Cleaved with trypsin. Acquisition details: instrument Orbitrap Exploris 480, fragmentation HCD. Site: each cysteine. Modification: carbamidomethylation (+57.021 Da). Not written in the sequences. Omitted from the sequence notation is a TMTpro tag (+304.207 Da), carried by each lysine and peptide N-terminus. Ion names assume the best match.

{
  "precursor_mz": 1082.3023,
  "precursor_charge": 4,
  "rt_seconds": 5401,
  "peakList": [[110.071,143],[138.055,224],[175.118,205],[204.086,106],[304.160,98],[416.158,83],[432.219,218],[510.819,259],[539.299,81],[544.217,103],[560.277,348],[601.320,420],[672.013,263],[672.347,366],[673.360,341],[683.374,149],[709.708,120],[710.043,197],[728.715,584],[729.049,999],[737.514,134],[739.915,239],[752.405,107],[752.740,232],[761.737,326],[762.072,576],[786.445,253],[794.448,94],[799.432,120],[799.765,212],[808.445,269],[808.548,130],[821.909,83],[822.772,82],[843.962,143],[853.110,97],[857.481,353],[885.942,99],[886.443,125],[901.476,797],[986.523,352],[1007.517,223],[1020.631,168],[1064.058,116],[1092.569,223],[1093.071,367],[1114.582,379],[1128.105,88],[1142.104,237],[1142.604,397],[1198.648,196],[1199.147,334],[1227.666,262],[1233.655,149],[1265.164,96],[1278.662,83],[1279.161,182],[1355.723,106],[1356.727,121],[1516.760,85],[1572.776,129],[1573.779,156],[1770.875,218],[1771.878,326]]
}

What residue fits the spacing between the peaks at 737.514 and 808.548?
Observed 71.034, residue mass 71.037, matched to alanine (A).

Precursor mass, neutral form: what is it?
4325.180 Da, from (m/z − 1.00728) × 4.

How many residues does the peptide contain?
34 amino acid residues.

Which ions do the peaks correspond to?
729.049 = b16+++ isotope | 901.476 = b12++ | 728.715 = b16+++ | 762.072 = b17+++ isotope | 601.320 = b12+++ | 1142.604 = b17++ isotope | 1114.582 = y9+ | 1093.071 = b16++ isotope | 672.347 = b14+++ isotope | 857.481 = y7+ | 986.523 = y8+ | 560.277 = y4+ | 673.360 = y5+ | 1199.147 = b18++ isotope | 761.737 = b17+++ | 1771.878 = y15+ isotope | 808.445 = b10++ | 672.013 = b14+++ | 1227.666 = y10+ | 510.819 = b4++ | 786.445 = y6+ | 739.915 = b9++ | 1142.104 = b17++ | 1007.517 = b14++ | 1092.569 = b16++ | 432.219 = y3+ | 1770.875 = y15+ | 799.765 = b18+++ isotope | 175.118 = y1+ | 710.043 = b15+++ isotope | 1198.648 = b18++ | 1279.161 = b19++ isotope | 1020.631 = b4+ | 1573.779 = y13+ isotope | 683.374 = b8++ | 843.962 = b11++ | 110.071 = imm(H) | 737.514 = b1+ | 808.548 = b2+ | 1572.776 = y13+ | 886.443 = y15++ isotope | 1356.727 = y11+ isotope | 799.432 = b18+++ | 709.708 = b15+++ | 1064.058 = b15++ | 1355.723 = y11+ | 544.217 = int PTGCQ | 885.942 = y15++ | 304.160 = y2+ | 1278.662 = b19++ | 416.158 = int CPTG | 539.299 = b10+++

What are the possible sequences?
KAPDAGGCLHADPDLGVLCPTGCQLQEALLQQER [almost certain, 99%]

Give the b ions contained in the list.
b1, b2, b4, b8, b9, b10, b11, b12, b14, b15, b16, b17, b18 and b19.

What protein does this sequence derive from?
Fibrinogen beta chain (FGB, P02675), residues 88 to 121.

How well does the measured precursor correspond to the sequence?
Using the theoretical m/z of 1082.3036, one obtains an error of -1.2 ppm.

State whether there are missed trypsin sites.
1, after K1.